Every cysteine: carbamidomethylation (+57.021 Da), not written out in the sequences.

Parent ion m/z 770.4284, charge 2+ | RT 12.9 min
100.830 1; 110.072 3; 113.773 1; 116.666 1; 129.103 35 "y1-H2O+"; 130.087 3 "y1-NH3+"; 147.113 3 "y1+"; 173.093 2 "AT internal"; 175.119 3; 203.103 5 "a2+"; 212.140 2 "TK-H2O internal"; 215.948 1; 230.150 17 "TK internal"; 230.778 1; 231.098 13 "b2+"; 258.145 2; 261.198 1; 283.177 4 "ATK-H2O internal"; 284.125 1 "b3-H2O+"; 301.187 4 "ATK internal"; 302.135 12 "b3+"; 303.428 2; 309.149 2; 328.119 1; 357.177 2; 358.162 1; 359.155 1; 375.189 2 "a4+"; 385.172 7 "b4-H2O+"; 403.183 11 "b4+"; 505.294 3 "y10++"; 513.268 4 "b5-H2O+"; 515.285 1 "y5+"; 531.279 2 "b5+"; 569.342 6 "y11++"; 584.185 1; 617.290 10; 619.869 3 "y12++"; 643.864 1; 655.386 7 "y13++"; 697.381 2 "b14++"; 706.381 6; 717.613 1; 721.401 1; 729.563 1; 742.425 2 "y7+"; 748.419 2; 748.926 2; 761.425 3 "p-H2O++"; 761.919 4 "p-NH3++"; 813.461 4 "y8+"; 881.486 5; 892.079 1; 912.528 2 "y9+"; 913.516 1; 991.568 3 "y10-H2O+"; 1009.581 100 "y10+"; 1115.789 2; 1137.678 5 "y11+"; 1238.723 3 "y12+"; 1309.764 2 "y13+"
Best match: TEATKPVAARPEAAK
Estimated probability: 0.99
Mods: none
Chemical formula: C66H114N20O22
Theoretical neutral mass: 1538.8417 Da
Error: +0.4 ppm
Bond coverage: 9 of 14
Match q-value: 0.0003
Neutral mass: 1538.842 Da
Order not shown by the fragments: T1-E2, A9-R10, P11-A14

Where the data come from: Enzyme: trypsin. Spectrometer: Q Exactive HF-X.